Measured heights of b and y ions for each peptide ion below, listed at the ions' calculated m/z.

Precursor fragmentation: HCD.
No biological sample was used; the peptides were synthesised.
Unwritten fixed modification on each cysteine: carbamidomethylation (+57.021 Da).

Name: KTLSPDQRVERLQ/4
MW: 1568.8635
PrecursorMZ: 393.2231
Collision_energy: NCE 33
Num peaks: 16
147.076 14 y1
230.150 5 b2
260.160 3 y2
322.690 1 y5++
343.234 18 b3
380.876 18 y9+++
400.741 12 y6++
416.262 6 y3
430.266 11 b4
464.770 100 y7++
475.272 1 b12+++
522.283 50 y8++
545.304 7 y4
570.810 59 y9++
614.326 3 y10++
644.373 5 y5

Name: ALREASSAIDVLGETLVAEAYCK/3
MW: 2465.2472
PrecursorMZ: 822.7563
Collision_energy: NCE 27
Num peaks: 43
147.113 11 y1
185.128 3 b2
307.143 31 y2
341.230 3 b3
393.709 7 b8++
450.251 9 b9++
470.207 36 y3
470.272 2 b4
507.764 100 b10++
527.766 1 y9++
541.244 33 y4
557.299 66 b11++
613.841 22 b12++
628.341 6 b6
642.351 15 b13++
670.286 41 y5
677.340 5 y12++
706.873 11 b14++
715.373 5 b7
726.874 2 y13++
741.324 76 y6
757.396 26 b15++
786.410 24 b8
813.938 8 b16++
840.392 81 y7
863.473 6 b17++
898.991 2 b18++
899.495 22 b9
953.476 32 y8
963.513 3 b19++
999.031 1 b20++
1014.521 64 b10
1054.524 28 y9
1113.590 53 b11
1183.566 15 y10
1226.674 16 b12
1240.588 72 y11
1283.695 7 b13
1353.672 13 y12
1412.738 4 b14
1452.740 1 y13
1513.786 2 b15
1567.767 2 y14

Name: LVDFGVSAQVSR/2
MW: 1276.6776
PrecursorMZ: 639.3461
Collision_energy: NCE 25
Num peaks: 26
175.119 3 y1
213.160 43 b2
262.151 9 y2
328.187 48 b3
361.219 6 y3
373.711 1 y7++
402.222 1 y8++
475.255 6 b4
475.756 4 y9++
489.278 9 y4
532.277 17 b5
533.270 7 y10++
560.315 18 y5
582.804 3 y11++
631.345 14 b6
647.347 92 y6
718.377 3 b7
746.416 24 y7
789.414 1 b8
803.437 78 y8
917.473 2 b9
950.505 35 y9
1016.541 1 b10
1065.532 100 y10
1103.573 1 b11
1164.601 4 y11